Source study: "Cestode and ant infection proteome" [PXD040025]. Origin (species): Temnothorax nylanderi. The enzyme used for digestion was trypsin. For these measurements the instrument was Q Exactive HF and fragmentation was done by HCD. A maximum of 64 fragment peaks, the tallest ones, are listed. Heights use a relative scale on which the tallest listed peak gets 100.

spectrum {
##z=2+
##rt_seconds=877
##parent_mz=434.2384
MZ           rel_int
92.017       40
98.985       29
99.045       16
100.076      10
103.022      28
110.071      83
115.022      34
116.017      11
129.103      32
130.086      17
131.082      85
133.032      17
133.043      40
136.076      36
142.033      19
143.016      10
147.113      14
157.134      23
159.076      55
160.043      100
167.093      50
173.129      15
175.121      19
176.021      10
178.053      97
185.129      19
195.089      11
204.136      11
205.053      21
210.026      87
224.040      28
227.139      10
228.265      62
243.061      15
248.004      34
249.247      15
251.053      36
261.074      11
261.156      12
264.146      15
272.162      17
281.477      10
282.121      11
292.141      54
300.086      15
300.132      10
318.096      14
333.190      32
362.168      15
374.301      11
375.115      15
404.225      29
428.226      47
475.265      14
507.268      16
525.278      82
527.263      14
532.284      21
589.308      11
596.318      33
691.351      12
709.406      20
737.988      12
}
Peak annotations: 131.082: a2 | 110.071: imm(H) | 525.278: y4 | 159.076: b2 | 428.226: y3 | 596.318: y5 | 129.103: y1-H2O | 709.406: y6 | 130.086: y1-NH3 | 272.162: b3 | 507.268: y4-H2O | 147.113: y1
Suggested sequence: SALAPH[Carbamidomethyl]SK [70%]
Precursor neutral mass: 866.462 Da